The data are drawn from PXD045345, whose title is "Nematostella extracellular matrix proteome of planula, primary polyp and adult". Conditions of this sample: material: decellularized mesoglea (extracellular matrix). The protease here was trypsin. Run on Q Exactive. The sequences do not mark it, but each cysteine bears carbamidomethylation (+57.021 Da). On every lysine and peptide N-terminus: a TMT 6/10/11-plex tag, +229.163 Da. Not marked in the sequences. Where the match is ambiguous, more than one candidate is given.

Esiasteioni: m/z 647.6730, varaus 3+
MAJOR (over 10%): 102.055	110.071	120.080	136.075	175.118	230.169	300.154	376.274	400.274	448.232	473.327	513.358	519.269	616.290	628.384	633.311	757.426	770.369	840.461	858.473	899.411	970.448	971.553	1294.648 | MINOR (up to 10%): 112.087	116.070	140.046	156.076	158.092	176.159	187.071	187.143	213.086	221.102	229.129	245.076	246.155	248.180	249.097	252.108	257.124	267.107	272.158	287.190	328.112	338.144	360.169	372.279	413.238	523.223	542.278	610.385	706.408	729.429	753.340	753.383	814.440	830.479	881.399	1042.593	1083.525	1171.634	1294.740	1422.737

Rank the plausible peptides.
GLLDETIAEHNAAMAR, probability 99%

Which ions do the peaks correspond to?
Imm-E (102.055) | Imm-H (110.071) | Imm-R-NH3 (112.087) | y1-NH3+ (158.092) | y1+ (175.118) | y2-NH3+ (229.129) | tag ion (230.169) | internal-DE (245.076) | y2+ (246.155) | internal-EH-H2O (249.097) | internal-HN (252.108) | internal-NAA (257.124) | internal-EH (267.107) | b1+ (287.190) | internal-AEH (338.144) | y3-NH3+ (360.169) | a2+ (372.279) | b2+ (400.274) | y4+ (448.232) | b3+ (513.358) | y5+ (519.269) | y6-NH3+ (616.290) | b4+ (628.384) | y6+ (633.311) | a5+ (729.429) | y7-NH3+ (753.340) | b5+ (757.426) | y7+ (770.369) | a6+ (830.479) | b6-H2O+ (840.461) | b6+ (858.473) | y8-H2O+ (881.399) | y8+ (899.411) | y9+ (970.448) | b7+ (971.553) | b8+ (1042.593) | y10+ (1083.525) | b9+ (1171.634) | b11+ (1422.737)

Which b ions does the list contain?
b1, b2, b3, b4, b5, b6, b7, b8, b9 and b11.

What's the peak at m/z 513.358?
The identity of the m/z 513.358 peak is b3+: the first 3 residues (GLL), charge 1+.